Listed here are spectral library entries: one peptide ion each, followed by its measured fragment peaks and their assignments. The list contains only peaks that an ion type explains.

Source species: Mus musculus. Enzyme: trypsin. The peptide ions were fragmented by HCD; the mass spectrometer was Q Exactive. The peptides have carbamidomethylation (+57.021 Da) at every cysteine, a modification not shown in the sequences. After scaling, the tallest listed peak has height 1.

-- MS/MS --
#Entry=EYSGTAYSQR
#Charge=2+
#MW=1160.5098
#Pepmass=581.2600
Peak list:
136.0757|0.62 = imm(Y); 265.1192|1.00 = a2+; 275.1039|0.22 = b2-H2O+; 390.2095|0.36 = y3+; 553.2748|0.49 = y4+; 624.3077|0.57 = y5+; 782.3799|0.52 = y7+; 869.4101|0.43 = y8+
How sure: 90%

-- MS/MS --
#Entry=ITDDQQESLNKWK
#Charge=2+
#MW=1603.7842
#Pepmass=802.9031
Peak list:
129.1033|1.00 = y1-H2O+; 130.0868|0.37 = y1-NH3+; 147.1140|0.37 = y1+; 159.0922|0.42 = imm(W); 187.1453|0.71 = a2+; 197.1291|0.13 = b2-H2O+; 199.0731|0.11 = internal-TD-H2O; 200.1404|0.15 = internal-LN-CO
215.1402|0.62 = b2+; 217.0830|0.40 = internal-TD; 228.1358|0.20 = internal-LN; 231.0616|0.14 = internal-DD; 240.0978|0.20 = internal-QE-H2O; 243.1472|0.29 = internal-NK; 244.0934|0.16 = internal-DQ; 258.1116|0.18 = internal-QE
312.1562|0.27 = b3-H2O+; 314.1021|0.15 = internal-TDD-H2O; 332.1108|0.27 = internal-TDD; 333.1942|0.70 = y2+; 460.1707|0.22 = internal-TDDQ; 461.2893|0.28 = y3+; 575.3336|0.49 = y4+; 684.2944|0.22 = b6-NH3+
746.3599|0.53 = y12++; 775.4468|0.39 = y6+; 904.4948|0.58 = y7+; 1032.5536|0.41 = y8+; 1390.6786|0.27 = y11+; 1474.6910|0.24 = y12-NH3+
How sure: 99%